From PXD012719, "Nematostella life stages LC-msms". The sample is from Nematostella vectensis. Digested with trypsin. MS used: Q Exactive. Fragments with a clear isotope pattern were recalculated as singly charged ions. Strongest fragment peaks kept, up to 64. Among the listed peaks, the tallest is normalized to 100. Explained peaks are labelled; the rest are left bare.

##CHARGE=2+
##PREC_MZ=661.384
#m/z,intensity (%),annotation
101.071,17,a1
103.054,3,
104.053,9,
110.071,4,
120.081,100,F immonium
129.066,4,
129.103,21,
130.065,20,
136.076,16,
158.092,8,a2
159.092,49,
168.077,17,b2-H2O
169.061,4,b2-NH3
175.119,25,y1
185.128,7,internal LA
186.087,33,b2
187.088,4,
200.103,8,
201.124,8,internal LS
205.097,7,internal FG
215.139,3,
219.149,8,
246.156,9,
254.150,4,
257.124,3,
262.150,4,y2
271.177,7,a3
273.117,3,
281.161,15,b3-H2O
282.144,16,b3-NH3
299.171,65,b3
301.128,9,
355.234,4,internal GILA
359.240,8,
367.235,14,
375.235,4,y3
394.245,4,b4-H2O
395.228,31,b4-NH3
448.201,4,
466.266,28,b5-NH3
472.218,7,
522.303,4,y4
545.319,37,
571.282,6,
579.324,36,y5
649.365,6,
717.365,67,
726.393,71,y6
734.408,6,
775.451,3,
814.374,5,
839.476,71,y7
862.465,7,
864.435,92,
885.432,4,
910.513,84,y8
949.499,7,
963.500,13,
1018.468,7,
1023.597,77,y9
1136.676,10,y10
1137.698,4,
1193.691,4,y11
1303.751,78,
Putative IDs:
  QGILALFGFLSR: secure, 99%
Formula: C63H100N16O15; Intensity explained: 58%; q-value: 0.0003; Protein's organism: Nematostella vectensis; Observed mass: 1320.753 Da; Order not shown by the fragments: none